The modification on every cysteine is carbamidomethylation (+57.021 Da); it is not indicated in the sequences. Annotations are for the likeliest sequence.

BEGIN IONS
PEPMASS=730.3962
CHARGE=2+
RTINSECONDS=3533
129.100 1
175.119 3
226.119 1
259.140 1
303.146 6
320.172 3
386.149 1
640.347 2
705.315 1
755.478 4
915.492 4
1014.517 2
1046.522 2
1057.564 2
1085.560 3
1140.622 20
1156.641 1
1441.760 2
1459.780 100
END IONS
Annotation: 175.119 = y1 +R, 755.478 = y7, 1140.622 = y10 +PQC, 320.172 = b2 +YR, 705.315 = b5 +PQC, 1014.517 = b8 +PIV, 1085.560 = b9 +A, 259.140 = y2-NH3, 640.347 = y11-NH3^2+, 303.146 = b2-NH3, 1057.564 = a9, 1459.780 = prec, 386.149 = internal PQC
Best match: YRPQCPIVAVTR (prob. 0.99)
Modifications: only the fixed ones; Elemental formula: C64H106N20O17S; Calculated mass: 1458.7766 Da; Mass error: +0.9 ppm; Matched intensity: 93%; Bonds covered: 5 of 11; Protein: Pyruvate kinase C-terminal domain-containing protein (g.25097, A0A1B6ENR2); Order not shown by the fragments: Y1-R2, P3-C5, P6-V8, V10-T11

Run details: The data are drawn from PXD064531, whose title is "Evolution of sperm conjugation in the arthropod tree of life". Recorded for this sample: organism: Cuerna striata; material: spermatostyles (pooled from several males); extract: SDS-PAGE gel slice, in-gel tryptic digest; fraction: gel slice 3. The peptides come from proteins digested with trypsin. Spectrometer: Orbitrap Fusion Lumos.